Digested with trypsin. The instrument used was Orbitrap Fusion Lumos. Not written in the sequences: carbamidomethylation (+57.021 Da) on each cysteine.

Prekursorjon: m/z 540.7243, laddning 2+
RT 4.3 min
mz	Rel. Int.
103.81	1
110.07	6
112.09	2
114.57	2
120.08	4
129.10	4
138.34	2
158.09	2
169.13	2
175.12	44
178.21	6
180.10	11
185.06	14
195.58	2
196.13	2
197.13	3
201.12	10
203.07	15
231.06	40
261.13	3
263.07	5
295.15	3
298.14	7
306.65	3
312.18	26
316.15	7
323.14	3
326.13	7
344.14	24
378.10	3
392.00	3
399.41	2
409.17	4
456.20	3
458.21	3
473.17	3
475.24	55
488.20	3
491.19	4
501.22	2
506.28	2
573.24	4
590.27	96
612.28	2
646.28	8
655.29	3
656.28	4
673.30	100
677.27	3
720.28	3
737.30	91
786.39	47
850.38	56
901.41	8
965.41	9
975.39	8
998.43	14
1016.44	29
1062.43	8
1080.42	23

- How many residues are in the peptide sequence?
  8 amino acid residues.

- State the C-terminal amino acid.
  R = arginine.

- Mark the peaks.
  175.12: y1 | 312.18: y2 | 475.24: y3 | 590.27: y4 | 737.30: y5 | 850.38: y6 | 965.41: y7 | 231.06: b2 | 344.14: b3 | 158.09: y1-NH3 | 295.15: y2-NH3 | 458.21: y3-NH3 | 573.24: y4-NH3 | 673.30: y5-CH4SO | 720.28: y5-NH3 | 786.39: y6-CH4SO | 901.41: y7-CH4SO | 326.13: b3-H2O | 473.17: b4-H2O | 203.07: a2 | 316.15: a3 | 261.13: internal-LM[+15.9949] | 263.07: internal-M[+15.9949]D | 110.07: imm H | 112.09: imm R-NH3

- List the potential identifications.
  DDLM[+15.9949]DYHR 0.99

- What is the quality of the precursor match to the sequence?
  The calculated m/z equals 540.7244; accordingly, the error equals -0.1 ppm.

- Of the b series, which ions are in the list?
  b2 and b3.

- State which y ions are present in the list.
  y1, y2, y3, y4, y5, y6 and y7.

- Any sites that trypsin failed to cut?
  There are none.